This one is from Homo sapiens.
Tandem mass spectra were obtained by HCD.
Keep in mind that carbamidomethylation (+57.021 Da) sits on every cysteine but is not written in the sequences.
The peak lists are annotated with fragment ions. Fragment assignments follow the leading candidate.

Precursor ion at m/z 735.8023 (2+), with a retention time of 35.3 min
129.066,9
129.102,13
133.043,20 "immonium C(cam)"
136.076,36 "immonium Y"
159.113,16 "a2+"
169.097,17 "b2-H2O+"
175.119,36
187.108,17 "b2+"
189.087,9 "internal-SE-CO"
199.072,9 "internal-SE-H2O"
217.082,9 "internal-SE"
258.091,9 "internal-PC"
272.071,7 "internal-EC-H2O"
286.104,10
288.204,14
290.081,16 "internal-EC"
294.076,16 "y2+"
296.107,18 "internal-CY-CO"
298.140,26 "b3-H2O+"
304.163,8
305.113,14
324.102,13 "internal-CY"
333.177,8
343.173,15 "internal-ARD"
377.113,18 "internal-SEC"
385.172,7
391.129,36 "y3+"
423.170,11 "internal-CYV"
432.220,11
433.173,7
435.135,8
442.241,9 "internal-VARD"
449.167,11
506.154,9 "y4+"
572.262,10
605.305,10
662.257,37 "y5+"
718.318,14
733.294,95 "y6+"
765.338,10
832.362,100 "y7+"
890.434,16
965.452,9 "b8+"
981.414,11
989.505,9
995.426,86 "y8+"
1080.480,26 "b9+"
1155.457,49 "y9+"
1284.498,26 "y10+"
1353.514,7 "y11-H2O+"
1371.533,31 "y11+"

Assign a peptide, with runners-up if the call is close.
VSECYVARDPCD
Posterior probability: 99%

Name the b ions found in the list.
b2, b8 and b9.

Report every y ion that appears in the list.
y2, y3, y4, y5, y6, y7, y8, y9, y10 and y11.

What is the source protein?
Titin (TTN, Q8WZ42), residues 23356 to 23367.

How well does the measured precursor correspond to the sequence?
Calc. m/z 735.8030, error -1.0 ppm.